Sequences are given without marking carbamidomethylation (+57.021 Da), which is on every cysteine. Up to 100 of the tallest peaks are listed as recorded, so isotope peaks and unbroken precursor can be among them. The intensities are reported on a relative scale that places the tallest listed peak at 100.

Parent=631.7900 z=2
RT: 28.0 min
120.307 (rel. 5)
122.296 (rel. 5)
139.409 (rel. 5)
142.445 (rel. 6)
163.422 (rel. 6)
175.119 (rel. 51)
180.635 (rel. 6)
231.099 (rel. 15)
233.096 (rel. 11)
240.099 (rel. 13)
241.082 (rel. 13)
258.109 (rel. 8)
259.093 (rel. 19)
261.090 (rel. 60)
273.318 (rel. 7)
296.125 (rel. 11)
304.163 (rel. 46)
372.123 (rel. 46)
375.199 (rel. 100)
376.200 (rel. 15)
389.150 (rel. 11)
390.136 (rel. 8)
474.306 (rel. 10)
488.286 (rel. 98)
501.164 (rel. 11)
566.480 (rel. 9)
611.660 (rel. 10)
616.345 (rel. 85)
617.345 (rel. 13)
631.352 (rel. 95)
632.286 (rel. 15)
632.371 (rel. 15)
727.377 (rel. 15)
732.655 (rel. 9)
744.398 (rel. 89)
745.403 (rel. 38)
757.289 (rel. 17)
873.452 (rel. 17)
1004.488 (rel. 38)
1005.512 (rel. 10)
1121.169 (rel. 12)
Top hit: Q(deam)EMEQQLAER
Assignment confidence: very likely, 95%
Close rivals: QEMEQQLAER as its M+1 isotope (long shot, 5%)
Mods: deamidation on Q1; Calculated monoisotopic mass: 1261.5609 Da; Mass error: +3.6 ppm; Source protein: COP9 signalosome complex subunit 7b (COPS7B, Q9H9Q2); Protein's organism: Homo sapiens; Precursor neutral mass: 1261.565 Da; Stretches of unproven order: Q1-E2
Peak labels (best match):
- y1, 175.119
- a2, 231.099
- internal-EM-CO, 233.096
- internal-EQ-H2O, 240.099
- b2-H2O, 241.082
- internal-EQ, 258.109
- b2, 259.093
- internal-EM, 261.090
- y2, 304.163
- b3-H2O, 372.123
- y3, 375.199
- y3 13C, 376.200
- internal-MEQ, 389.150
- b3, 390.136
- y4, 488.286
- b4-H2O, 501.164
- y5, 616.345
- y5 13C, 617.345
- y6-NH3, 727.377
- y6, 744.398
- y6 13C, 745.403
- b6-H2O, 757.289
- y7, 873.452
- y8, 1004.488

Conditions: Organism: Homo sapiens. The technique used to fragment the peptides was HCD.